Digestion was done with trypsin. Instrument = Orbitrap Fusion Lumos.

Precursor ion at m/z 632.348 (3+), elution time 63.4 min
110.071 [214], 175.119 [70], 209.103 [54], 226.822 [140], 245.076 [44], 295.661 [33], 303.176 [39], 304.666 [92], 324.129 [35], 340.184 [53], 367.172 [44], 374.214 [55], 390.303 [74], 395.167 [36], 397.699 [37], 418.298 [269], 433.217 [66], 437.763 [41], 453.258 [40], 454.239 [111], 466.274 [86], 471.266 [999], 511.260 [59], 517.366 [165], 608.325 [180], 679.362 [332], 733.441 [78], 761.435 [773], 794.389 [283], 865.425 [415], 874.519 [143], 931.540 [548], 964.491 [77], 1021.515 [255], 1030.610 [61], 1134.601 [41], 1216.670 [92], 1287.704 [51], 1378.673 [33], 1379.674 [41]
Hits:
  (tmtpro)-IVDELGVADAHPAGAR, high, 99%
Mods: a TMTpro tag on the N-terminus | Formula: C76[13C]7H136N22[15N]2O26 | Monoisotopic mass: 1894.0233 Da | Intensity explained: 94% | Cleavages seen: 13 of 15 | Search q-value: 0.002 | Protein match: 2-methylcitrate dehydratase (Bd2500, Q6MKA6) | Protein positions: 422-437
Ions assigned:
110.071 [214] <immonium H>, 175.119 [70] <y1>, 209.103 [54] <int AH>, 226.822 [140] <?>, 245.076 [44] <int DE>, 295.661 [33] <?>, 303.176 [39] <y3>, 304.666 [92] <y6++>, 324.129 [35] <int DAH>, 340.184 [53] <y7++>, 367.172 [44] <?>, 374.214 [55] <y4>, 390.303 [74] <a1>, 395.167 [36] <int ADAH>, 397.699 [37] <y8++>, 418.298 [269] <b1>, 433.217 [66] <y9++>, 437.763 [41] <?>, 453.258 [40] <?>, 454.239 [111] <y5-NH3>, 466.274 [86] <?>, 471.266 [999] <y5>, 511.260 [59] <y11++>, 517.366 [165] <b2>, 608.325 [180] <y6>, 679.362 [332] <y7>, 733.441 [78] <a4>, 761.435 [773] <b4>, 794.389 [283] <y8>, 865.425 [415] <y9>, 874.519 [143] <b5>, 931.540 [548] <b6>, 964.491 [77] <y10>, 1021.515 [255] <y11>, 1030.610 [61] <b7>, 1134.601 [41] <y12>, 1216.670 [92] <b9>, 1287.704 [51] <b10>, 1378.673 [33] <y14>, 1379.674 [41] <y14 M+1>